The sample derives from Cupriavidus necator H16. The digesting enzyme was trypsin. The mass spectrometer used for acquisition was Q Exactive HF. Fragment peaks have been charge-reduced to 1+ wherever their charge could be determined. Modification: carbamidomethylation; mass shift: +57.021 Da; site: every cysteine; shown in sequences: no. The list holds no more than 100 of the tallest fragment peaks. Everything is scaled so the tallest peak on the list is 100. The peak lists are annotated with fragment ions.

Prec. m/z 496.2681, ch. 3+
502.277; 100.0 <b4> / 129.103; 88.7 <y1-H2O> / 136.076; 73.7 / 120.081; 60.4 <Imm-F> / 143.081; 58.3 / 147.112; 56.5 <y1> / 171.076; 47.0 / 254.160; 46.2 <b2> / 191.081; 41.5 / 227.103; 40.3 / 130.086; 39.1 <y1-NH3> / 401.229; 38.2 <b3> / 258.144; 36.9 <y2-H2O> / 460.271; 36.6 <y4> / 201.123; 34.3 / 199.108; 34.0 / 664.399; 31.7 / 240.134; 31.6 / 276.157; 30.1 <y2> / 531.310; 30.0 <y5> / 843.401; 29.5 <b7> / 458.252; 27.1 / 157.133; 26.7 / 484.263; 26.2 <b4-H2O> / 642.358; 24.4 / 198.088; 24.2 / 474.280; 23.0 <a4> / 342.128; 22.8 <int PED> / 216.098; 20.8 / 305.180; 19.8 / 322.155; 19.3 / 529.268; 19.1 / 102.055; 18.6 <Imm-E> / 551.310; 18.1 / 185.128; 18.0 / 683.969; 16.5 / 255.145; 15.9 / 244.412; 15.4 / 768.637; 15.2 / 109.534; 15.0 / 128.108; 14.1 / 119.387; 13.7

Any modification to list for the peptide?
No modifications to list.

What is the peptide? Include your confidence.
1. RPFTPEDLAAIEK (prob. 99%)